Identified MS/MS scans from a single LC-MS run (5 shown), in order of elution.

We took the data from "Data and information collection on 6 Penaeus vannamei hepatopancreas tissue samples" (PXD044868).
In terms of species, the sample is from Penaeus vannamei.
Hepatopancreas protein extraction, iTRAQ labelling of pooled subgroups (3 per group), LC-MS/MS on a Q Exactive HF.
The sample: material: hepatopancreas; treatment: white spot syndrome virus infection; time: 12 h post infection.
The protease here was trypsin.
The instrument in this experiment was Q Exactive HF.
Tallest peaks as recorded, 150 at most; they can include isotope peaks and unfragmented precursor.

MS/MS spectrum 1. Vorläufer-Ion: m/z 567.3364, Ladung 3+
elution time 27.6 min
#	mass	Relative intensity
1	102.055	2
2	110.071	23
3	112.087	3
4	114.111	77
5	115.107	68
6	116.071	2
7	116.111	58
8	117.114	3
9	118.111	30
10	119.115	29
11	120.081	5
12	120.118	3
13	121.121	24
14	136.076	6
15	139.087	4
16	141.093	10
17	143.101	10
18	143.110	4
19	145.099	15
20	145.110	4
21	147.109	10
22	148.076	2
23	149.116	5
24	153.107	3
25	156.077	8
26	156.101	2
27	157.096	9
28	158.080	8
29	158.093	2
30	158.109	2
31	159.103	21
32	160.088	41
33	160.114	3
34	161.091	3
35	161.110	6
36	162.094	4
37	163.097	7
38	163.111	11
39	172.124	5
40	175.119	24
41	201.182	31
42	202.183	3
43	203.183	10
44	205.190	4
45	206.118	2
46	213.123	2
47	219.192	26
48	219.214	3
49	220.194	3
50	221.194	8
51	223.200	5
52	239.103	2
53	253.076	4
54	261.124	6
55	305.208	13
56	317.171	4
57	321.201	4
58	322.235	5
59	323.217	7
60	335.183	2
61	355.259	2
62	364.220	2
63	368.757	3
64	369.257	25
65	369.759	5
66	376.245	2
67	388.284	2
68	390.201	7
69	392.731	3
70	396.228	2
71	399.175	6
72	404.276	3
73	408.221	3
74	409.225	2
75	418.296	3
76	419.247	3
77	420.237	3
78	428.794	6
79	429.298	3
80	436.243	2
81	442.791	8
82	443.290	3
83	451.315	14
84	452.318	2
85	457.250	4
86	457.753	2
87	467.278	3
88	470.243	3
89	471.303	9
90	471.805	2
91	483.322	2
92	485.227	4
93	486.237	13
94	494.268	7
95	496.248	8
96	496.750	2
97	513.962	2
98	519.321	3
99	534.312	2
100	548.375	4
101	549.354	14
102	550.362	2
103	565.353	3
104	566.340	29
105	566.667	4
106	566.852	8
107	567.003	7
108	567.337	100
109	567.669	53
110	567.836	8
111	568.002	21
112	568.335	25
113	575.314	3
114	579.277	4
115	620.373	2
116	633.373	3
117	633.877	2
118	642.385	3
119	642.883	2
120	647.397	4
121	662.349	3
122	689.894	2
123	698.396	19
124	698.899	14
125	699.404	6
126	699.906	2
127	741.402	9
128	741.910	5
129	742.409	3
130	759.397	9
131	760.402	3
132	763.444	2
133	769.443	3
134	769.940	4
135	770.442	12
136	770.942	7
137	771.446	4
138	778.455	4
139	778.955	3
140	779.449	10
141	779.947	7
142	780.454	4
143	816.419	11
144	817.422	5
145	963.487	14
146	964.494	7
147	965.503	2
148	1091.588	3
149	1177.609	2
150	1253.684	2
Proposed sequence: [iTRAQ8plex]-K[iTRAQ8plex]FGPSGTLER
Probability: 0.99
Mass error: -0.3 ppm
Annotation:
ion	m/z
y1	175.119
y5	575.314
y6	662.349
y7	759.397
y8	816.419
y9	963.487
b1++	369.257
b2++	442.791
b3++	471.303
b7++	642.385
b9++	763.444
y1-NH3	158.093
b7-H2O++	633.373
precursor+++	567.337
immonium E	102.055
immonium R-NH3	112.087
tag reporter	114.111
tag reporter	115.107
tag reporter	116.111
tag reporter	117.114
tag reporter	118.111
tag reporter	119.115
tag reporter	120.118
tag reporter	121.121
b1++ isotope	369.759
b2++ isotope	443.290
b3++ isotope	471.805
precursor+++ isotope	567.669
precursor+++ 2nd isotope	568.002
precursor+++ 3rd isotope	568.335
b7-H2O++ isotope	633.877
b7++ isotope	642.883
y7 isotope	760.402
y8 isotope	817.422
y9 isotope	964.494
y9 2nd isotope	965.503

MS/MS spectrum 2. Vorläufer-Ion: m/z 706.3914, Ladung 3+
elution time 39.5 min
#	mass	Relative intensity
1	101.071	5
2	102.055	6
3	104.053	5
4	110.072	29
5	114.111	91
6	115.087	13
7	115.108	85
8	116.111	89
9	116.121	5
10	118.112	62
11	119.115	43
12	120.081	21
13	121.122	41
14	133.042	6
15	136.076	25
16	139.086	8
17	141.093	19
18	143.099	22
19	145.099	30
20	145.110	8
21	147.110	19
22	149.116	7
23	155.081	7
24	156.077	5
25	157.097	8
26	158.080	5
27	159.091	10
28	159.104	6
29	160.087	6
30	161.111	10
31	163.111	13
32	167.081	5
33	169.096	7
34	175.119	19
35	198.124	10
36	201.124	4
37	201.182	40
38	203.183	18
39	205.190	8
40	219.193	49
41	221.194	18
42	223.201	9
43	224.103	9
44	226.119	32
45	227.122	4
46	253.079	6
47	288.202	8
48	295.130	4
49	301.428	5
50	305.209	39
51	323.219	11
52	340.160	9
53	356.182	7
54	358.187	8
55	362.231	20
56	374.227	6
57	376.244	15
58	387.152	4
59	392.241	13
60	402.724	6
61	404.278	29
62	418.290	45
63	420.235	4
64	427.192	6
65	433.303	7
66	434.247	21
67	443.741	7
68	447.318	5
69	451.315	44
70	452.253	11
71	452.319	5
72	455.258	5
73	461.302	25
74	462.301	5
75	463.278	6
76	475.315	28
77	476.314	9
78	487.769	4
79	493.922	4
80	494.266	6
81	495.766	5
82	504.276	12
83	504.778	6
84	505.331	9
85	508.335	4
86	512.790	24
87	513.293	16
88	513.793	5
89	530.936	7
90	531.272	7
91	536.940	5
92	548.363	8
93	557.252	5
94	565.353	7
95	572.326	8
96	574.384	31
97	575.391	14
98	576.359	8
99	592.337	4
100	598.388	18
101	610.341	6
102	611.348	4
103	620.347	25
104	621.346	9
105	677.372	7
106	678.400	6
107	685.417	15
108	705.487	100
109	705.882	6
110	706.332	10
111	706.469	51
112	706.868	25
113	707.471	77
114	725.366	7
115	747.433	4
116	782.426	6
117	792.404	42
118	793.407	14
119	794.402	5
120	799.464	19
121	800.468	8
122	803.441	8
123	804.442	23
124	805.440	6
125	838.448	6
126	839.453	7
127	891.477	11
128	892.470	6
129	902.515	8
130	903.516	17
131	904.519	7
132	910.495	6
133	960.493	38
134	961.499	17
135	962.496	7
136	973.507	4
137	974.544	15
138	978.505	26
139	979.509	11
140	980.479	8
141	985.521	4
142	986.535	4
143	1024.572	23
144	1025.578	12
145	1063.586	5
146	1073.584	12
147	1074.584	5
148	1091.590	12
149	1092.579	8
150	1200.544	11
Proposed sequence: [iTRAQ8plex]-SIDGDVSLPQNSFK[iTRAQ8plex] selected as M+2
Probability: 0.99
Annotation:
ion	m/z
y1	451.315
y2	598.388
y3	685.417
y4	799.464
y6	1024.572
y6++	512.790
b1	392.241
b2	505.331
b3	620.347
b4	677.372
b5	792.404
b6	891.477
b7	978.505
b8	1091.590
y4-NH3	782.426
y5-NH3	910.495
y5-H2O++	455.258
y6-NH3++	504.276
b7-H2O	960.493
b8-H2O	1073.584
a8	1063.586
PQN internal	340.160
DGDV internal	387.152
PQNS internal	427.192
immonium Q	101.071
tag reporter	114.111
tag reporter	115.108
tag reporter	116.111
tag reporter	116.121
tag reporter	118.112
tag reporter	119.115
tag reporter	121.122
y1 isotope	452.319
y6-NH3++ isotope	504.778
y6++ isotope	513.293
y6++ 2nd isotope	513.793
b3 isotope	621.346
b5 isotope	793.407
y4 isotope	800.468
b7-H2O isotope	961.499
b7-H2O 2nd isotope	962.496
b7 isotope	979.509
y6 isotope	1025.578
b8-H2O isotope	1074.584

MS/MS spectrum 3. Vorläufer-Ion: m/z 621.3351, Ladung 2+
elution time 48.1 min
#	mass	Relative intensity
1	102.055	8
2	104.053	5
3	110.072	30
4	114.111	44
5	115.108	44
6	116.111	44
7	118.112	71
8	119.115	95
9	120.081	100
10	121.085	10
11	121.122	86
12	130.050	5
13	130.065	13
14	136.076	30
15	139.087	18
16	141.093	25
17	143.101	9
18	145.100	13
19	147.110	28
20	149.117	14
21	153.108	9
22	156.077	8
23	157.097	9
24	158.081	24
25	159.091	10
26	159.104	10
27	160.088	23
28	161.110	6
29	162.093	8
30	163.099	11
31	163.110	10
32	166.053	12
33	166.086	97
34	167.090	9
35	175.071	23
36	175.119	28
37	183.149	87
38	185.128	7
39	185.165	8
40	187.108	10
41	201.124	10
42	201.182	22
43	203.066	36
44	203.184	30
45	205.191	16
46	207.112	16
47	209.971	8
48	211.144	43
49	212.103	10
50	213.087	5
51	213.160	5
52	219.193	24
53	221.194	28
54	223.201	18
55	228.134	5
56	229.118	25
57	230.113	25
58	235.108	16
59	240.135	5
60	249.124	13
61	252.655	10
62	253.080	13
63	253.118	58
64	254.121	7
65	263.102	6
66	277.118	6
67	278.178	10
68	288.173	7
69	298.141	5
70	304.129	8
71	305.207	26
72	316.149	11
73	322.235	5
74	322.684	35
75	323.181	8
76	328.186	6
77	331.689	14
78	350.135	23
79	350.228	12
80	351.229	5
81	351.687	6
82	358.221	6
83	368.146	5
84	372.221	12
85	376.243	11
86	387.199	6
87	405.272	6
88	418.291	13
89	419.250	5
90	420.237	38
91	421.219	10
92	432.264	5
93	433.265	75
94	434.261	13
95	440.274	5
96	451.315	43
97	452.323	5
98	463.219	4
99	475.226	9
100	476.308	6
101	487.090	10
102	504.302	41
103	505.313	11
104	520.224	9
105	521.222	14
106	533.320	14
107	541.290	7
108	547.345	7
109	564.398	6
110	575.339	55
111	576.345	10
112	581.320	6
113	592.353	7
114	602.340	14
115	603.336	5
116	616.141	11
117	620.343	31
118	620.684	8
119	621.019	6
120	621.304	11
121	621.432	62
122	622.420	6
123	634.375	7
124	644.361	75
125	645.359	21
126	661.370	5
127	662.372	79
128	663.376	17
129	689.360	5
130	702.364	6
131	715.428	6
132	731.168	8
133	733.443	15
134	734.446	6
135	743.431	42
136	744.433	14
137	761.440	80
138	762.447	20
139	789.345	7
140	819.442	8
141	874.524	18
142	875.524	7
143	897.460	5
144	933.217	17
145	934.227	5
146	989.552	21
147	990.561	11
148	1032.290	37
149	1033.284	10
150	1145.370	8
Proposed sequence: [iTRAQ8plex]-QAASVIDSF
Probability: 0.99
Mass error: -4.0 ppm
Annotation:
ion	m/z
y1	166.086
y2	253.118
y3	368.146
b1	433.265
b2	504.302
b3	575.339
b4	662.372
b5	761.440
b6	874.524
b7	989.552
y2-H2O	235.108
y3-H2O	350.135
y4-H2O	463.219
b4-H2O	644.361
b5-H2O	743.431
a1	405.272
a2	476.308
a3	547.345
a4	634.375
a5	733.443
AAS-H2O internal	212.103
AAS internal	230.113
IDS internal	316.149
VID internal	328.186
tag reporter	114.111
tag reporter	115.108
tag reporter	116.111
tag reporter	118.112
tag reporter	119.115
tag reporter	121.122
y1 isotope	167.090
y2 isotope	254.121
b3 isotope	576.345
b4-H2O isotope	645.359
b4 isotope	663.376
a5 isotope	734.446
b5-H2O isotope	744.433
b5 isotope	762.447
b6 isotope	875.524
b7 isotope	990.561

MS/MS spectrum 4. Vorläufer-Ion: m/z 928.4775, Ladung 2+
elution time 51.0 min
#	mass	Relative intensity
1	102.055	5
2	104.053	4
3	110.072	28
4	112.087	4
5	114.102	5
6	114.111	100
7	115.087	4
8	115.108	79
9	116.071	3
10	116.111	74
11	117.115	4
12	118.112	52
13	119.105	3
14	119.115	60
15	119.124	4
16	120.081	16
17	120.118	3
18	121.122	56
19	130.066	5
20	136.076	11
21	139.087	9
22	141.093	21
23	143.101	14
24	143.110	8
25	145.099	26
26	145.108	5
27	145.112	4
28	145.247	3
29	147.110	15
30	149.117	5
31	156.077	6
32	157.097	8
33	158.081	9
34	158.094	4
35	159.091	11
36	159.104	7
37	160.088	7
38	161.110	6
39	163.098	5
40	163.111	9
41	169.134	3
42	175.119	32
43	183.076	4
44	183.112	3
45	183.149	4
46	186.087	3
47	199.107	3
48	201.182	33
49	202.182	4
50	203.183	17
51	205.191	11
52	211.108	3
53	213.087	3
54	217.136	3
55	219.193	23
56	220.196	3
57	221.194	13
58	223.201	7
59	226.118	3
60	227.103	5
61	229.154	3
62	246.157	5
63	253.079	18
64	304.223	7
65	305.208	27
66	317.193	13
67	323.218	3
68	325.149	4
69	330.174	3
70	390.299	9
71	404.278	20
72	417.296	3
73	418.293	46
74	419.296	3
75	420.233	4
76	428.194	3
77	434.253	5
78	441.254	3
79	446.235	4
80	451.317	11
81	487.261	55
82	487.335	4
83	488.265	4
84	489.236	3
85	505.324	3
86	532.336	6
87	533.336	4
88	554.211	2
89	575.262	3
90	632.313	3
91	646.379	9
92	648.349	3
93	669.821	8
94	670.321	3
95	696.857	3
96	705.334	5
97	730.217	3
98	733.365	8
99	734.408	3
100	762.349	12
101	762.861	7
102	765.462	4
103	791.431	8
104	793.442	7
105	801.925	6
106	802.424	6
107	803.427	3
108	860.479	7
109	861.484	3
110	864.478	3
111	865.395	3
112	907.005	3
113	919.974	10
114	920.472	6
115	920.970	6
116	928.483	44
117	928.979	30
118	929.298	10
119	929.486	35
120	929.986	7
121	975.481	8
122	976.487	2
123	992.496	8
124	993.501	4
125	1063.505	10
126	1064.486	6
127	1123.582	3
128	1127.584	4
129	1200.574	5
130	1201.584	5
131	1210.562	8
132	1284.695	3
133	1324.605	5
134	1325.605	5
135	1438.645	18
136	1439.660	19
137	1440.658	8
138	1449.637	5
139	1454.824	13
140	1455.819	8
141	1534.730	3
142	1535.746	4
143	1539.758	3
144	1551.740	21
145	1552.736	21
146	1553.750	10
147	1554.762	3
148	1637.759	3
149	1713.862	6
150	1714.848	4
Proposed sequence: [iTRAQ8plex]-INNFAQMTWEAAR
Probability: 0.99
Mass error: +2.7 ppm
Annotation:
ion	m/z
y1	175.119
y2	246.157
y3	317.193
y4	446.235
y5	632.313
y6	733.365
y9	1063.505
y10	1210.562
y11	1324.605
y12	1438.645
b1	418.293
b2	532.336
b3	646.379
b4	793.442
b5	864.478
b7	1123.582
b10	1539.758
y1-NH3	158.094
a1	390.299
precursor-NH3++	919.974
immonium E	102.055
immonium M	104.053
immonium R-NH3	112.087
immonium W	159.091
tag reporter	114.102
tag reporter	114.111
tag reporter	115.108
tag reporter	116.111
tag reporter	117.115
tag reporter	118.112
tag reporter	119.105
tag reporter	119.115
tag reporter	120.118
tag reporter	121.122
b1 isotope	419.296
b2 isotope	533.336
precursor-NH3++ isotope	920.472
precursor-NH3++ 2nd isotope	920.970
y11 isotope	1325.605
y12 isotope	1439.660
y12 2nd isotope	1440.658

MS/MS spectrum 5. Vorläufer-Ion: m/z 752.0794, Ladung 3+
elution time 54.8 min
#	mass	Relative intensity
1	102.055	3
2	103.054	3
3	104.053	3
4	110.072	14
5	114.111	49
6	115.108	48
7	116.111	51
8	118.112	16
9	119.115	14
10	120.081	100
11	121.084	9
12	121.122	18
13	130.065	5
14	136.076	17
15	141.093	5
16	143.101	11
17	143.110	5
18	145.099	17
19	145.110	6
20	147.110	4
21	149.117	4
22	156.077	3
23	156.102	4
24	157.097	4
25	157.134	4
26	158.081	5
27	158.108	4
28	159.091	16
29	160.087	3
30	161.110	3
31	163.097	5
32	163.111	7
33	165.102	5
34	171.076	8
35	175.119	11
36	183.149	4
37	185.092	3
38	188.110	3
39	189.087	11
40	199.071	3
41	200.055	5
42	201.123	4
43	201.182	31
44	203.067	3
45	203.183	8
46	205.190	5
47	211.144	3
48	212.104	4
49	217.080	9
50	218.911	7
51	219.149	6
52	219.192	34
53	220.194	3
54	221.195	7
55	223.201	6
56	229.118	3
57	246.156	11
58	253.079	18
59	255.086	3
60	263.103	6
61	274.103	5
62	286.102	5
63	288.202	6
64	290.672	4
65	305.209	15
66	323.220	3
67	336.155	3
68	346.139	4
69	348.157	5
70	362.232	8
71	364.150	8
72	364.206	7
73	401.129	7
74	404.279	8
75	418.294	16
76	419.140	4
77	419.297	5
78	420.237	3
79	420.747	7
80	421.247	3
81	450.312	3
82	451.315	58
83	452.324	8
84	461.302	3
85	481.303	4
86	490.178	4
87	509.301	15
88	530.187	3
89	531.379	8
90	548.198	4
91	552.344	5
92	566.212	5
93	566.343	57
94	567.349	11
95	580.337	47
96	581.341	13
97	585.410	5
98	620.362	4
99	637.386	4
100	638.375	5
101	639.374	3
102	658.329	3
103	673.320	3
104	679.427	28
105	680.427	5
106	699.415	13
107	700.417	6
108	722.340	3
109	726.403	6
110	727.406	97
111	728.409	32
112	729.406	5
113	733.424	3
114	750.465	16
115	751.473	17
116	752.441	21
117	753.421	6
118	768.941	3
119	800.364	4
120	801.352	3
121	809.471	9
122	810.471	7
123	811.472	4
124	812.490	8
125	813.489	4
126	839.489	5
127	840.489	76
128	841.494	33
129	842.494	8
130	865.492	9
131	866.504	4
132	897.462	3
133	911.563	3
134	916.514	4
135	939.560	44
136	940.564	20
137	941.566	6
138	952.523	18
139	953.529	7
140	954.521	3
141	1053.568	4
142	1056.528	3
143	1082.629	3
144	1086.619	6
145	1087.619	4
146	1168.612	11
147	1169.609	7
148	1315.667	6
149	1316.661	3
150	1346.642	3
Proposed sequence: [iTRAQ8plex]-GFAFIVFN[Deamidated]TSDAIDK[iTRAQ8plex]
Probability: 0.95
Mass error: +0.9 ppm
Annotation:
ion	m/z
y1	451.315
y2	566.343
y3	679.427
y4	750.465
y5	865.492
y6	952.523
y7	1053.568
y9	1315.667
y9++	658.329
b1	362.232
b2	509.301
b3	580.337
b4	727.406
b5	840.489
b6	939.560
b7	1086.619
a2	481.303
a3	552.344
a4	699.415
a5	812.490
a6	911.563
TS-H2O internal	171.076
TS internal	189.087
N[Deamidated]T-H2O internal	199.071
ID-CO internal	201.123
SD internal	203.067
N[Deamidated]T internal	217.080
ID internal	229.118
FN[Deamidated] internal	263.103
SDA internal	274.103
FN[Deamidated]T-H2O internal	346.139
FN[Deamidated]T internal	364.150
N[Deamidated]TSD internal	419.140
cleaved tag	305.209
tag reporter	114.111
tag reporter	115.108
tag reporter	116.111
tag reporter	118.112
tag reporter	119.115
tag reporter	121.122
y2 isotope	567.349
b3 isotope	581.341
y3 isotope	680.427
a4 isotope	700.417
b4 isotope	728.409
b4 2nd isotope	729.406
a5 isotope	813.489
b5 isotope	841.494
b5 2nd isotope	842.494
b6 isotope	940.564
b6 2nd isotope	941.566
y6 isotope	953.529
b7 isotope	1087.619
y9 isotope	1316.661